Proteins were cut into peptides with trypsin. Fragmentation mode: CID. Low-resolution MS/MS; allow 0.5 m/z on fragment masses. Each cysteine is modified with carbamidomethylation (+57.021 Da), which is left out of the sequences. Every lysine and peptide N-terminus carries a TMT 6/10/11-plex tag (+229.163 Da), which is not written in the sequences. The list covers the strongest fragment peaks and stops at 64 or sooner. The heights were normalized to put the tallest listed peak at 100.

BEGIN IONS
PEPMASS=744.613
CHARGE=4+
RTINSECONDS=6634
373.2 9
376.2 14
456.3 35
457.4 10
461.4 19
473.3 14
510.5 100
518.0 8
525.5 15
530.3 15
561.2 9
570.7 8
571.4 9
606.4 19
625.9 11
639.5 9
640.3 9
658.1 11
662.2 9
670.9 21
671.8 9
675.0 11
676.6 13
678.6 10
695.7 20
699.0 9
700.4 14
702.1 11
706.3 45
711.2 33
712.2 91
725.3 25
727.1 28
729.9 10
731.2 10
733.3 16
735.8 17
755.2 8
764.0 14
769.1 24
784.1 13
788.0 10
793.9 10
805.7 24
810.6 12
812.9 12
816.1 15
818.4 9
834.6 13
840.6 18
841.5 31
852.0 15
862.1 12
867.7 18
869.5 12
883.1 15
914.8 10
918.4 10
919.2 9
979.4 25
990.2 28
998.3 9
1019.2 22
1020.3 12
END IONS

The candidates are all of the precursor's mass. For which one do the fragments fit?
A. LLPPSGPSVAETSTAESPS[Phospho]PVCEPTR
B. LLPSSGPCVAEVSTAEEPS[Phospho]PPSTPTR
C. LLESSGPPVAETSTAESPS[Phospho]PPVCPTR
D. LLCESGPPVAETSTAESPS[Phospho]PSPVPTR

B, which is LLPSSGPCVAEVSTAEEPS[Phospho]PPSTPTR.

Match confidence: 0.95
Marked peaks: y3 = 373.2 | y5 = 561.2 | y6 = 658.1 | y7 = 755.2 | y9 = 1019.2 | y9²⁺ = 510.5 | y13²⁺ = 725.3 | y15²⁺ = 818.4 | y17²⁺ = 918.4 | b2 = 456.3 | b4 = 640.3 | b13²⁺ = 764.0 | b2 M+1 = 457.4 | y9 M+1 = 1020.3